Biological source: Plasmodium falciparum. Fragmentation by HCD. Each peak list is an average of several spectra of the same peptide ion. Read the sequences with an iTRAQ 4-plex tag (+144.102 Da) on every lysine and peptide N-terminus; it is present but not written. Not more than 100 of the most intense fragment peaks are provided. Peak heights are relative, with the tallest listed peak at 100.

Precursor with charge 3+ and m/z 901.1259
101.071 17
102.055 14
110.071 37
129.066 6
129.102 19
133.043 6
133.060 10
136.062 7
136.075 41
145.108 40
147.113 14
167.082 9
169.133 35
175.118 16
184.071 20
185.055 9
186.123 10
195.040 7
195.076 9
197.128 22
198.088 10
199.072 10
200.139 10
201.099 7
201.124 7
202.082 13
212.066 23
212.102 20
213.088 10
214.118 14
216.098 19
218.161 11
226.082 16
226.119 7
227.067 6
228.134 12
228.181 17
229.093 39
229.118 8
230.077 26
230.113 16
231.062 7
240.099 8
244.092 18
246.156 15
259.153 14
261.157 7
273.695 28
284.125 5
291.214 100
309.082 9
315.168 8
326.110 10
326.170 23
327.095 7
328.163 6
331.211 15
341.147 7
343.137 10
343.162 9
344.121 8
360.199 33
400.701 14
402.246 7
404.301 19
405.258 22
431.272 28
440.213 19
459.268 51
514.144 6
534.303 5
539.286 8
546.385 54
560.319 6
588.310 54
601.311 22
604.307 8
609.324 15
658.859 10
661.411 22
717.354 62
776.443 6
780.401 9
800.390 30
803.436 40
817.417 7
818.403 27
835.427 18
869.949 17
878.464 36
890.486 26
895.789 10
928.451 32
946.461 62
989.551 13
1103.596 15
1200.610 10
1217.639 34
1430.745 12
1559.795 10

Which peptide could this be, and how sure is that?
TNVEETQPVENVNNVNDDVRK - 0.99

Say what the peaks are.
m/z 291.21: y1 +K
m/z 546.39: y3 +VR
m/z 273.70: y3^2+
m/z 661.41: y4 +D
m/z 331.21: y4^2+
m/z 776.44: y5 +D
m/z 890.49: y6 +N
m/z 989.55: y7 +V
m/z 1103.60: y8 +N
m/z 1217.64: y9 +N
m/z 609.32: y9^2+
m/z 658.86: y10^2+ +V
m/z 1430.75: y11 +N
m/z 1559.80: y12 +E
m/z 780.40: y12^2+
m/z 878.46: y14^2+ +PV
m/z 246.16: b1 +T
m/z 360.20: b2 +N
m/z 459.27: b3 +V
m/z 588.31: b4 +E
m/z 717.35: b5 +E
m/z 818.40: b6 +T
m/z 946.46: b7 +Q
m/z 1200.61: y9-17
m/z 869.95: y14-17^2+
m/z 800.39: b6-18
m/z 928.45: b7-18
m/z 218.16: a1
m/z 431.27: a3
m/z 560.32: a4
m/z 169.13: internal-PV-28
m/z 186.12: internal-NV-28
m/z 197.13: internal-PV
m/z 201.10: internal-NN-28
m/z 201.12: internal-VE-28
m/z 202.08: internal-ND-28
m/z 212.10: internal-TQ-18
m/z 214.12: internal-NV
m/z 216.10: internal-EN-28
m/z 226.08: internal-EN-18
m/z 226.12: internal-QP
m/z 229.09: internal-NN
m/z 229.12: internal-VE
m/z 230.08: internal-ND
m/z 230.11: internal-TQ
m/z 231.06: internal-DD
m/z 244.09: internal-EN
m/z 326.17: internal-PVE
m/z 328.16: internal-NVN
m/z 343.16: internal-NVE
m/z 440.21: internal-PVEN
m/z 539.29: internal-PVENV
m/z 101.07: imm Q
m/z 102.06: imm E
m/z 145.11: tag ion

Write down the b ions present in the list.
b1, b2, b3, b4, b5, b6 and b7.

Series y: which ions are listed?
y1, y3, y4, y5, y6, y7, y8, y9, y10, y11, y12 and y14.

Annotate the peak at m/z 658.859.
The peak at m/z 658.859 belongs to y10^2+, i.e. the last 10 residues (VNNVNDDVRK), charge 2+.